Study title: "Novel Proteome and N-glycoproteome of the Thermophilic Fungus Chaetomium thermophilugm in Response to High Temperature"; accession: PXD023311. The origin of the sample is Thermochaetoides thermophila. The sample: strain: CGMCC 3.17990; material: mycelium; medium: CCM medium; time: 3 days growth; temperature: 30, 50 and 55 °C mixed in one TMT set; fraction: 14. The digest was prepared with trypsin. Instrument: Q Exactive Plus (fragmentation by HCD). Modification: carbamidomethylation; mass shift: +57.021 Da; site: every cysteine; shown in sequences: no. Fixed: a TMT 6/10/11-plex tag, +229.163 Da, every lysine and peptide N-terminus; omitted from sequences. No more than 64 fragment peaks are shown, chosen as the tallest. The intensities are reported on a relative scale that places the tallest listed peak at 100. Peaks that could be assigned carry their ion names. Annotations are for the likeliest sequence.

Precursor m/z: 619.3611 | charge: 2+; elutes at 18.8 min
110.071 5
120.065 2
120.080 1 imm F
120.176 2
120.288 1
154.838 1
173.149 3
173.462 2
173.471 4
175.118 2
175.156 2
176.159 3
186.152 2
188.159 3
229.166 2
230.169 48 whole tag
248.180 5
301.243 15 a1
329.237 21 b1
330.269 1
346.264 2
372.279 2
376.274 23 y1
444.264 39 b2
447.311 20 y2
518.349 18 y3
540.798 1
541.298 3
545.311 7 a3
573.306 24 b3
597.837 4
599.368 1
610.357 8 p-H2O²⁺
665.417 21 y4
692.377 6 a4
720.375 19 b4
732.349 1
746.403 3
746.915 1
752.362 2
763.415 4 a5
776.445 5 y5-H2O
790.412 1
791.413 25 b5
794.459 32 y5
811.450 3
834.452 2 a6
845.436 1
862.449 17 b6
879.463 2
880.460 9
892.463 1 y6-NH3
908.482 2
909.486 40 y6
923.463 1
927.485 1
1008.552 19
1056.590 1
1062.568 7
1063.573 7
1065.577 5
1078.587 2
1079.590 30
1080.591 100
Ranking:
* VDEFAAK (confidence 0.99)
Modifications: only the fixed ones
Calculated mass: 1236.7120 Da
Intensity explained: 61%
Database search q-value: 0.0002
From protein: fumarate hydratase (CTHT_0012530, G0S168)
Location: 250-256
Taxon: Chaetomium thermophilum
Residues the ladder does not order: none